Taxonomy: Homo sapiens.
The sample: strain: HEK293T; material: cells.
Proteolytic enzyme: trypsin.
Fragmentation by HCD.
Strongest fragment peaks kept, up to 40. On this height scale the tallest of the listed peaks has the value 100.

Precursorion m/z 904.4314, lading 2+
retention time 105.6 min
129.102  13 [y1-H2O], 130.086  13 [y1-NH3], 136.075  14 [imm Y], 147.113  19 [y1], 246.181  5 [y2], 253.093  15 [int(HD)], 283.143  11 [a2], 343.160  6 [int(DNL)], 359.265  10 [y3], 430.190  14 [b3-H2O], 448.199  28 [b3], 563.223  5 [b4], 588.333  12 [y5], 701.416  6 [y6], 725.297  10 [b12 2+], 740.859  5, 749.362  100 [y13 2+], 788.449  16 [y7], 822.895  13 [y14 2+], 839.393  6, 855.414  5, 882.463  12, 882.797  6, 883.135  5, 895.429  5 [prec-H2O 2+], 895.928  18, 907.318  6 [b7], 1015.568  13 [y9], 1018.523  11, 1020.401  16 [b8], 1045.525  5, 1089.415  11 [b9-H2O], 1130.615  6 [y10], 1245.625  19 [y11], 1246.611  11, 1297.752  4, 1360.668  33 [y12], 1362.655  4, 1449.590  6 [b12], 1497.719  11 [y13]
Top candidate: YFHDDDNLSLNDLVK (confident, 99%)
Modifications: none | Formula: C80H118N20O28 | Theoretical neutral mass: 1806.8424 Da | Mass error: +3.2 ppm | Bonds covered: 13 of 14 | Measured neutral mass: 1806.848 Da | Order not fixed by the main ion series: N11-D12